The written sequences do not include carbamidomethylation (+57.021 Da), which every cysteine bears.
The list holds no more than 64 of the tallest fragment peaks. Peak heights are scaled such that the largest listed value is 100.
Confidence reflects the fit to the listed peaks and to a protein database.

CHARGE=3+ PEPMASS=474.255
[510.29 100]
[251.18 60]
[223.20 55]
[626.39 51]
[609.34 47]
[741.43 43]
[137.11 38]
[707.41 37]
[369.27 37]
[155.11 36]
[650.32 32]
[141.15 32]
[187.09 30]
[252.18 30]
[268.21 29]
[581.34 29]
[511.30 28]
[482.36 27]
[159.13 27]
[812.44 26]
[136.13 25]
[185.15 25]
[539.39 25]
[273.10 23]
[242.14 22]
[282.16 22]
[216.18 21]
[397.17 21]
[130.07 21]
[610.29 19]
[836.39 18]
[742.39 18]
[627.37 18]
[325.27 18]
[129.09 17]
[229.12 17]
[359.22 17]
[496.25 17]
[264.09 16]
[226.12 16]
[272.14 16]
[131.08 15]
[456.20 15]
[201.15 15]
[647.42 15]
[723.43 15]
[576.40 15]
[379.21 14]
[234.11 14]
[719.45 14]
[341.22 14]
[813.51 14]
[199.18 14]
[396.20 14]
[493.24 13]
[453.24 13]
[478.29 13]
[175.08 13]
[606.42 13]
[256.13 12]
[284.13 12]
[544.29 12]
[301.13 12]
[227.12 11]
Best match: HISDGVADSGLTLK(+8.01) (confident, 99%)
Calculated mass: 1419.7449 Da
Bond coverage: 11 of 13
From protein: Mitochondrial Rho GTPase 1 (RHOT1, Q8IXI2)
Location: 236-249
Neutral mass: 1419.743 Da
Residues whose order the peaks leave open: H1-I2, S3-D4
Annotation:
[510.29 100] [b5]
[251.18 60] [b2]
[223.20 55] [a2]
[626.39 51] [y6]
[609.34 47] [b6]
[741.43 43] [y7]
[137.11 38] [y1-H2O]
[707.41 37] [none]
[369.27 37] [y3]
[155.11 36] [y1]
[650.32 32] [none]
[141.15 32] [none]
[187.09 30] [none]
[252.18 30] [none]
[268.21 29] [y2]
[581.34 29] [a6]
[511.30 28] [b5 13C]
[482.36 27] [y4]
[159.13 27] [none]
[812.44 26] [y8]
[136.13 25] [none]
[185.15 25] [y3++]
[539.39 25] [y5]
[273.10 23] [none]
[242.14 22] [none]
[282.16 22] [none]
[216.18 21] [none]
[397.17 21] [none]
[130.07 21] [none]
[610.29 19] [b6 13C]
[836.39 18] [none]
[742.39 18] [y7 13C]
[627.37 18] [y6 13C]
[325.27 18] [none]
[129.09 17] [none]
[229.12 17] [none]
[359.22 17] [none]
[496.25 17] [none]
[264.09 16] [none]
[226.12 16] [none]
[272.14 16] [none]
[131.08 15] [none]
[456.20 15] [y9++]
[201.15 15] [none]
[647.42 15] [none]
[723.43 15] [none]
[576.40 15] [none]
[379.21 14] [none]
[234.11 14] [none]
[719.45 14] [none]
[341.22 14] [none]
[813.51 14] [y8 13C]
[199.18 14] [none]
[396.20 14] [none]
[493.24 13] [none]
[453.24 13] [b4]
[478.29 13] [none]
[175.08 13] [none]
[606.42 13] [none]
[256.13 12] [none]
[284.13 12] [none]
[544.29 12] [none]
[301.13 12] [none]
[227.12 11] [none]

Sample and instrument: The sample was obtained from Homo sapiens. Instrument | Orbitrap Fusion. Fragment masses are of low resolution, good to about 0.5 m/z.